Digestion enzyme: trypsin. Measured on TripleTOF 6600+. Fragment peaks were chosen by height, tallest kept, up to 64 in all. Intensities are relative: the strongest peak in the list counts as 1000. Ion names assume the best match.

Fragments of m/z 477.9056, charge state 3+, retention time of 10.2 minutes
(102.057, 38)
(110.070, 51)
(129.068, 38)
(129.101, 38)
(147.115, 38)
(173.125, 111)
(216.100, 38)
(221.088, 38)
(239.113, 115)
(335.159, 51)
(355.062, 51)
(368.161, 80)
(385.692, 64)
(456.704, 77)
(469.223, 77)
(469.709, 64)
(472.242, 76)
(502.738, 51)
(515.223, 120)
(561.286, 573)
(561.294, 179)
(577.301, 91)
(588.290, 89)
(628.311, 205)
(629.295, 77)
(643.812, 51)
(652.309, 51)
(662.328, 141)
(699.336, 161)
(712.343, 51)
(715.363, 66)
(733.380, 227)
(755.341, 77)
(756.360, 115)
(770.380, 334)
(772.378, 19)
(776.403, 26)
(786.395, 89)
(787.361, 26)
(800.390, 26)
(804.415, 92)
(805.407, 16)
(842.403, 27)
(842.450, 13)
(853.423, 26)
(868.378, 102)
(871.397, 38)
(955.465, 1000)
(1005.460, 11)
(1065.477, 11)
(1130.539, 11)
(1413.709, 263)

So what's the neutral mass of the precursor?
Taking the proton mass 1.00728 off the m/z and then multiplying by 3 gives 1430.695 Da.

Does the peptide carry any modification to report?
The answer is no.

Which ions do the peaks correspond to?
147.115 (y1+); 561.286 (y5+); 662.328 (y6+); 733.380 (y7+); 804.415 (y8+); 239.113 (b2+); 368.161 (b3+); 515.223 (b4+); 628.311 (b5+); 699.336 (b6+); 770.380 (b7+); 385.692 (b7++); 129.101 (y1-H2O+); 715.363 (y7-H2O+); 786.395 (y8-H2O+); 588.290 (y11-H2O++); 853.423 (b8-H2O+); 472.242 (precursor-NH3+++); 110.070 (Imm-H)

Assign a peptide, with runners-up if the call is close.
THEFIAATPSETK
Match probability: 0.90
Lower-ranked matches: none in contention

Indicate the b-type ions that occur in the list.
b2, b3, b4, b5, b6 and b7.

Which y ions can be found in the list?
y1, y5, y6, y7 and y8.

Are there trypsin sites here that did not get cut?
None.